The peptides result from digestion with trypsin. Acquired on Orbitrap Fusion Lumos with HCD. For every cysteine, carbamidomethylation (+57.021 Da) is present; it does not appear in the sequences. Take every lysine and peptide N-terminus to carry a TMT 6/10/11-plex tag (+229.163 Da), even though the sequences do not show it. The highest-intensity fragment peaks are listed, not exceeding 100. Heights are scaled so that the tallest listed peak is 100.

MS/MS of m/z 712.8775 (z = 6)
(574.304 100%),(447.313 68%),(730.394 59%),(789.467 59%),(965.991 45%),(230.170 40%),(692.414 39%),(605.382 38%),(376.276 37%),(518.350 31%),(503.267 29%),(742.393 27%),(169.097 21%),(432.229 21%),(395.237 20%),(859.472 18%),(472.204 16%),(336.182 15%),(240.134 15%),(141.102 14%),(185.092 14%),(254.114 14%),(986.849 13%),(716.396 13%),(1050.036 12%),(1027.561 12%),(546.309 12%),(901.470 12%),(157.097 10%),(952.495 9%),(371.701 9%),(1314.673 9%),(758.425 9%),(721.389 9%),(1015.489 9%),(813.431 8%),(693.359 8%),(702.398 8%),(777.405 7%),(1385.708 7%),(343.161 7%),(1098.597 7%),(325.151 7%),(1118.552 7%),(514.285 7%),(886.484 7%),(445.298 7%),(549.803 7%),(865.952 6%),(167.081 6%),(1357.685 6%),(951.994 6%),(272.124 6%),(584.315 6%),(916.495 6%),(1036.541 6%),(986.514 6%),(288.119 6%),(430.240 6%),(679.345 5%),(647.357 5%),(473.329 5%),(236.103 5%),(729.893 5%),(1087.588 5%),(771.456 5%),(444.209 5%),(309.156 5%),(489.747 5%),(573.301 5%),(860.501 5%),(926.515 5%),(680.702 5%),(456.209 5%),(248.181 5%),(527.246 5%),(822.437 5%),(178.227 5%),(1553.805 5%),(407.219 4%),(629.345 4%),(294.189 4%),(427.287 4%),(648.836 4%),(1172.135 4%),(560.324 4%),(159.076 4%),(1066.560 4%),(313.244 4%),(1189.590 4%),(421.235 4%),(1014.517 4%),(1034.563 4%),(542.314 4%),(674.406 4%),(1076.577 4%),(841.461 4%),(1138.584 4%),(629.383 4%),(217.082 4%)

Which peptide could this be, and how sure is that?
SDAAPAASDSKPSSAEPAPSSKETPAASEAPSSAAK
Assignment confidence: 0.99

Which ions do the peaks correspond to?
141.102 = int(AP-CO), 157.097 = int(PS-CO), 159.076 = int(AS), 167.081 = int(PS-H2O), 169.097 = int(AP), 185.092 = int(PS), 217.082 = int(SE), 230.170 = whole tag, 240.134 = int(AAP), 254.114 = int(PSS-H2O), 272.124 = int(PSS), 288.119 = int(SAE), 294.189 = y(4)-H2O++, 343.161 = int(PSSA), 376.276 = y(1), 395.237 = y(6)++, 427.287 = int(SK-H2O), 432.229 = b(2), 445.298 = int(SK), 447.313 = y(2), 456.209 = int(PAASE), 472.204 = int(PSSAE), 503.267 = b(3), 518.350 = y(3), 527.246 = int(PAASEA), 542.314 = int(DSK-H2O), 546.309 = a(4), 560.324 = int(DSK), 574.304 = b(4), 605.382 = y(4), 629.383 = int(SKPS), 647.357 = int(SDSK), 674.406 = y(5)-H2O, 692.414 = y(5), 721.389 = b(11)-H2O++, 730.394 = b(11)++, 742.393 = b(6), 758.425 = int(PSSKE), 771.456 = y(6)-H2O, 789.467 = y(6), 813.431 = b(7), 822.437 = b(13)++, 859.472 = int(PSSKET), 860.501 = y(7), 865.952 = b(14)++, 901.470 = b(15)++, 965.991 = b(16)++, 986.514 = b(24)+++, 986.849 = b(24)+++ iso1, 1014.517 = b(17)++, 1015.489 = b(9), 1050.036 = b(18)++, 1076.577 = y(9), 1087.588 = y(18)++